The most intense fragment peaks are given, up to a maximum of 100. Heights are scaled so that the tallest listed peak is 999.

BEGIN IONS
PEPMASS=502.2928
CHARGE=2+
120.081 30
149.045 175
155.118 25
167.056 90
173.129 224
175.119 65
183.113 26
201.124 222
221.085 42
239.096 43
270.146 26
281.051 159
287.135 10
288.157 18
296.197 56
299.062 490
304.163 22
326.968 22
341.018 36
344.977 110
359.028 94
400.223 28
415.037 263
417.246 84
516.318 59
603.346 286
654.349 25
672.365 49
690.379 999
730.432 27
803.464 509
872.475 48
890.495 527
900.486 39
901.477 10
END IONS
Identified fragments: a_2 173.129 | y_1 175.119 | b_2-H2O 183.113 | b_2 201.124 | internal-SIS-H2O 270.146 | y_2-NH3 287.135 | internal-SIS 288.157 | b_3-H2O 296.197 | y_2 304.163 | y_3-NH3 400.223 | y_3 417.246 | y_4 516.318 | y_5 603.346 | y_6-H2O 672.365 | y_6 690.379 | y_7 803.464 | y_8 890.495
Candidates, best first:
1. LSISSVLER, probability 0.99
Elemental formula: C43H78N12O15
Monoisotopic mass: 1002.5710 Da
Mass error: +0.1 ppm
Share of listed intensity explained: 65%
Backbone bonds with an ion: 8 of 8
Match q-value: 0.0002
Order not fixed by the main ion series: none

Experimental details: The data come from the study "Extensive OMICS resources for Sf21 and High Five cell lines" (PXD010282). The study covers Spodoptera frugiperda and Trichoplusia ni. Sample details: strain: High Five; material: cells; extract: tryptic peptides, high pH reversed-phase prefractionated; method: MaxQuant Andromeda peak list, HCD FTMS. Proteins were cut into peptides with trypsin. Processing: isotope clusters collapsed and converted to charge 1; other peaks left as measured.